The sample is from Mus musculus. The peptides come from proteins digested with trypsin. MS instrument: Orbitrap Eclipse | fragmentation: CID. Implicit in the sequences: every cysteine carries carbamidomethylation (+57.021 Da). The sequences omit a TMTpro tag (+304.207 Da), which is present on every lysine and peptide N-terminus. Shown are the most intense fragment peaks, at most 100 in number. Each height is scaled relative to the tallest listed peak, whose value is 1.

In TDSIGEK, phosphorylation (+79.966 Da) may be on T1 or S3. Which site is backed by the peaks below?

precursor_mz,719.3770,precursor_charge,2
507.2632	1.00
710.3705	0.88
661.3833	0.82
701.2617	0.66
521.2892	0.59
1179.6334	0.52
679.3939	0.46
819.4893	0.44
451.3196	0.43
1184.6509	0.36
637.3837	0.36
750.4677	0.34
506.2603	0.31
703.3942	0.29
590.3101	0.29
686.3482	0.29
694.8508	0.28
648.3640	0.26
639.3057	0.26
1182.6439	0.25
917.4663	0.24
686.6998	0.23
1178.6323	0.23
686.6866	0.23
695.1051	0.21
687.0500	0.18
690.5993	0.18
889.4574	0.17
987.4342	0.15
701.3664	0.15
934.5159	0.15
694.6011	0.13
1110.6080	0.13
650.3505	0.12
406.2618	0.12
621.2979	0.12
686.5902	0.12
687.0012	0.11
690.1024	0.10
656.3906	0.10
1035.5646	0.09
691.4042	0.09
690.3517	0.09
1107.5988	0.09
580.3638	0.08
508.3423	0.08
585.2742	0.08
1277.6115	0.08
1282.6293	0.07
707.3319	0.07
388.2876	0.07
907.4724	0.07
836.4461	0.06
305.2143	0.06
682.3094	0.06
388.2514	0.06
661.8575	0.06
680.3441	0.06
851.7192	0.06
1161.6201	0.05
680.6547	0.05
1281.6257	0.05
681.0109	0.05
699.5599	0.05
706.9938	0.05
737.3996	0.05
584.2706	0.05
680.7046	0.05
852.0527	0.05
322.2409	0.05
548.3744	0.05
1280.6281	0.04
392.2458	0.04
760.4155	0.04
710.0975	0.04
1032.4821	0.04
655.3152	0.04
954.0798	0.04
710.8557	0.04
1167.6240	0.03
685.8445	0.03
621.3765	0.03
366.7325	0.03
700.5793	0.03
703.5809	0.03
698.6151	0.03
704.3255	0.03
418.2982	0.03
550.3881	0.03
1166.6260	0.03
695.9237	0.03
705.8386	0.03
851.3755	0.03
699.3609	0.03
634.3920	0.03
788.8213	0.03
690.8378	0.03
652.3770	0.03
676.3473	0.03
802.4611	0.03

The modified site is S3, giving TDS(+79.97)IGEK. Take b1 at 406.2618, b2 at 521.2892 and y5 at 917.4663: this evidence fits S3 and not T1.

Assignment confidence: high
Interpreted peaks: 451.32 [y1] | 580.36 [y2] | 637.38 [y3] | 750.47 [y4] | 917.47 [y5] | 406.26 [b1] | 521.29 [b2] | 987.43 [b6] | 366.73 [y4-H2O++] | 819.49 [y5-H3PO4] | 934.52 [y6-H3PO4] | 590.31 [b3-H3PO4] | 703.39 [b4-H3PO4] | 760.42 [b5-H3PO4] | 889.46 [b6-H3PO4] | 710.37 [precursor-H2O++] | 305.21 [cleaved tag]